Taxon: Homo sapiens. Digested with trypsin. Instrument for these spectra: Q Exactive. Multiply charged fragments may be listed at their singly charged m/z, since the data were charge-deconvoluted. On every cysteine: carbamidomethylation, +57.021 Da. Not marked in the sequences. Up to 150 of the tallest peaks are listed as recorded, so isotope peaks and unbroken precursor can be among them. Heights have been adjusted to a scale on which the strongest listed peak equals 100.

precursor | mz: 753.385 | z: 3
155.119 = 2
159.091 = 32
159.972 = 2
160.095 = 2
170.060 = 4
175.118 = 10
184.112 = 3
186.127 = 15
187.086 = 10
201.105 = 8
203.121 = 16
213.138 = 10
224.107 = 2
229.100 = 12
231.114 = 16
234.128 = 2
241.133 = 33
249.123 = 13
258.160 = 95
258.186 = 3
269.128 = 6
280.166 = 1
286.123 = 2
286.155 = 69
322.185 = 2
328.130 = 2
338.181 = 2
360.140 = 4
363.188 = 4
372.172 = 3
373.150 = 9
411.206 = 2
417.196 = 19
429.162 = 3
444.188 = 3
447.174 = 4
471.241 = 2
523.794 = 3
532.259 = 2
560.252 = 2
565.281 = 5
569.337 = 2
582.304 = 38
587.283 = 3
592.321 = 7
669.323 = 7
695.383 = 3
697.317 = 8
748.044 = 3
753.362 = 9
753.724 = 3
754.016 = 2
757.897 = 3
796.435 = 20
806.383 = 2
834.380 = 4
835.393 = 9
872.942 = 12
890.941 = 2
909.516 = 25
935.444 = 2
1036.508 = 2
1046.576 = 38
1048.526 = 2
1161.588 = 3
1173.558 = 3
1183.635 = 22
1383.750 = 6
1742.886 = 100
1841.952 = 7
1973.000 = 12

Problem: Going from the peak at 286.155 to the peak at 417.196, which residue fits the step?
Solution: The residue mass of methionine (M) is 131.040, which matches the gap of 131.041.

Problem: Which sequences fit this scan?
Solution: WVMVPMMSLHHLTIPYFR
Confidence: 99%

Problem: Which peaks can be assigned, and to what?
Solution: imm. W 159.091 | imm. W isotope 160.095 | y(1) 175.118 | int(PM-CO) 201.105 | int(VM-CO) 203.121 | int(PM) 229.100 | int(VM) 231.114 | a(2) 258.160 | b(2) 286.155 | y(2) 322.185 | int(SLH) 338.181 | int(PMM) 360.140 | b(3) 417.196 | int(PMMS) 447.174 | y(8) 2+ 523.794 | int(PMMSL) 560.252 | y(4)-NH3 565.281 | y(4) 582.304 | y(9) 2+ 592.321 | y(5) 695.383 | int(PMMSLH) 697.317 | y(12) 2+ 757.897 | y(6) 796.435 | y(7) 909.516 | y(8) 1046.576 | y(9) 1183.635 | y(11) 1383.750 | y(14) 1742.886 | y(15) 1841.952 | y(16) 1973.000

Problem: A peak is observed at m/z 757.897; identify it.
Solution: m/z 757.897 corresponds to y(12) 2+, i.e. the last 12 residues (MSLHHLTIPYFR), charge 2+.

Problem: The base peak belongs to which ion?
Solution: The signal at m/z 1742.886 corresponds to y(14), namely the last 14 residues (PMMSLHHLTIPYFR), charge 1+.